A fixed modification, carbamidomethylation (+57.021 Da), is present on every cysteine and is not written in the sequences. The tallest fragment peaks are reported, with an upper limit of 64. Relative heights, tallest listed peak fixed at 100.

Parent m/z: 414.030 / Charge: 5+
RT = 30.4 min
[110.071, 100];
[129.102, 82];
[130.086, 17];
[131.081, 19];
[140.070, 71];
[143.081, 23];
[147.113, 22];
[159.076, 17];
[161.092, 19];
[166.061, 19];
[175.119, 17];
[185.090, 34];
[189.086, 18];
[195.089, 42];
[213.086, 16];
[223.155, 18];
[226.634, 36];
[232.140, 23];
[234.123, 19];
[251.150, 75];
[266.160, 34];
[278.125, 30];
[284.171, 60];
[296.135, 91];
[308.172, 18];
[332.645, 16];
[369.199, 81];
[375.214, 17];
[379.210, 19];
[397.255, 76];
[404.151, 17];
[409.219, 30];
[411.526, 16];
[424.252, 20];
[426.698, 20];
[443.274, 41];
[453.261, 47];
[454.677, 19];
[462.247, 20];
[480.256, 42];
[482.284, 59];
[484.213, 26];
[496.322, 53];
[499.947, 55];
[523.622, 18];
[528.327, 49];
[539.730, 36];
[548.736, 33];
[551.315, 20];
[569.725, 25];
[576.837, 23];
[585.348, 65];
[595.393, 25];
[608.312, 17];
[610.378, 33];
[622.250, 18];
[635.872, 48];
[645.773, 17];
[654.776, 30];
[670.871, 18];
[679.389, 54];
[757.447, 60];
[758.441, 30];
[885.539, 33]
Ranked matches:
1. TGHIAAGTSTNGIKFKIHGR	0.99
PTMs: none | Molecular formula: C90H148N30O26 | Calculated monoisotopic mass: 2065.1181 Da | Bond coverage: 16 of 19 | Source protein: N(4)-(beta-N-acetylglucosaminyl)-L-asparaginase (AGA, P20933) | Residues: 215-234 | Stretches of unproven order: T1-G2, A6-G7, G12-I13
Assigned peaks: 110.071 = imm(H), 131.081 = a2, 143.081 = int AA, 159.076 = b2, 161.092 = int TS-CO, 175.119 = y1, 189.086 = int TS, 195.089 = int GH, 223.155 = int HI-CO, 232.140 = y2, 251.150 = int HI, 278.125 = b3-H2O, 296.135 = b3, 308.172 = int GHI, 369.199 = y3, 379.210 = int GHIA, 409.219 = b4, 424.252 = y11+++, 443.274 = y7++, 453.261 = y12+++, 462.247 = b5-H2O, 480.256 = b5, 482.284 = y4, 528.327 = y9++, 576.837 = y10-NH3++, 585.348 = y10++, 608.312 = b7, 610.378 = y5, 635.872 = y11++, 670.871 = y12-NH3++, 679.389 = y12++, 757.447 = y6, 885.539 = y7

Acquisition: The sample originates from Homo sapiens. Proteolysis: trypsin. Ion dissociation was performed by HCD.